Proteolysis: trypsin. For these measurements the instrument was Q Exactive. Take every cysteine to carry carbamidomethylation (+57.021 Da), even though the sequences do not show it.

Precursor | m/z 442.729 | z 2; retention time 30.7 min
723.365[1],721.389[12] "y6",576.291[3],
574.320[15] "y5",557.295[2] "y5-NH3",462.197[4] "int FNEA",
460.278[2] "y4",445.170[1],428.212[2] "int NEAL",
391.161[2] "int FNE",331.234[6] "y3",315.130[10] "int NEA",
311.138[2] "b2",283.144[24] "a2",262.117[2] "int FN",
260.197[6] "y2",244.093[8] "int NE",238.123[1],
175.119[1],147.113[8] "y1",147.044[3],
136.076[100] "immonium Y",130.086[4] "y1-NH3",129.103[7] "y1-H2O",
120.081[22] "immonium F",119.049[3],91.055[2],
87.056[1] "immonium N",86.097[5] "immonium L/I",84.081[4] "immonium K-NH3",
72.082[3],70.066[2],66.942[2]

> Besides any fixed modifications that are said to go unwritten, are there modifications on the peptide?
No, nothing to report.

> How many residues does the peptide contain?
Its length is 7 residues.

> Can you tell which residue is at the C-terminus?
K, lysine.

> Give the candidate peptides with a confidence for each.
YFNEALK
Chance of being right: 99%

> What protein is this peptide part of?
Tetratricopeptide repeat protein (MXAN_4208, Q1D4P0), residues 123 to 129.

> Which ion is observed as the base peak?
m/z 136.076 corresponds to immonium Y, i.e. the immonium ion of tyrosine.